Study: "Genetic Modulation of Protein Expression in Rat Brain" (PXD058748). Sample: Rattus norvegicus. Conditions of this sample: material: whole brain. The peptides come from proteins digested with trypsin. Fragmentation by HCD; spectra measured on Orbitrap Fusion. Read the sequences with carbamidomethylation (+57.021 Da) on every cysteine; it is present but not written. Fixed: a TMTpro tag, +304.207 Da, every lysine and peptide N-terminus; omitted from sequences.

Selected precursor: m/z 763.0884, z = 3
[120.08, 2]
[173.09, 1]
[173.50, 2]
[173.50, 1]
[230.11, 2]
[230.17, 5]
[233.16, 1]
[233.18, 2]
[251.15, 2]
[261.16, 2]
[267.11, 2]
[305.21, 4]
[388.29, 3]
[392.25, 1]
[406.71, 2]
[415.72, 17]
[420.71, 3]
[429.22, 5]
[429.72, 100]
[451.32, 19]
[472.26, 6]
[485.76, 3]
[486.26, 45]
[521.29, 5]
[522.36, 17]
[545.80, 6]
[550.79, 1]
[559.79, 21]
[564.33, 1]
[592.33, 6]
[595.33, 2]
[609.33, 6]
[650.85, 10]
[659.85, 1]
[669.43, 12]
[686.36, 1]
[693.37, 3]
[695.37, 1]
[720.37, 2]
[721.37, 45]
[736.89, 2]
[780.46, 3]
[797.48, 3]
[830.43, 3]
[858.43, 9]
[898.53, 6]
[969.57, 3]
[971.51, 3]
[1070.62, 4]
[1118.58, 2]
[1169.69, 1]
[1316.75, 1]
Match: SEAEHLFVTATQFAK, probability 0.99
Chemical formula: C92[13C]14H165N21[15N]4O30
Monoisotopic mass: 2286.2505 Da
Error: -3.1 ppm
Explained intensity: 86%
Bond coverage: 14 of 14
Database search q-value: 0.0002
Source protein: Rho guanine nucleotide exchange factor 12 (Arhgef12, A0A0G2K860)
Residues: 1200-1214
Precursor neutral mass: 2286.243 Da
Peaks accounted for: 429.72 -> b5++, 721.37 -> b4, 486.26 -> b6++, 559.79 -> b7++, 451.32 -> y1, 522.36 -> y2, 669.43 -> y3, 650.85 -> b9-H2O++, 858.43 -> b5, 609.33 -> b8++, 898.53 -> y5, 592.33 -> b3, 521.29 -> b2, 305.21 -> intact tag, 1070.62 -> y7, 693.37 -> a4, 797.48 -> y4, 420.71 -> b5-H2O++, 969.57 -> y6, 971.51 -> b6, 780.46 -> y4-NH3, 830.43 -> a5, 230.11 -> int(TQ), 736.89 -> b11-H2O++, 120.08 -> immonium F, 261.16 -> int(LF), 1118.58 -> b7, 267.11 -> int(EH), 251.15 -> int(HL), 1169.69 -> y8, 659.85 -> b9++, 695.37 -> b10++, 550.79 -> b7-H2O++, 392.25 -> b1, 686.36 -> b10-H2O++, 564.33 -> a3, 233.16 -> int(LF-CO), 1316.75 -> y9, 173.09 -> int(TA)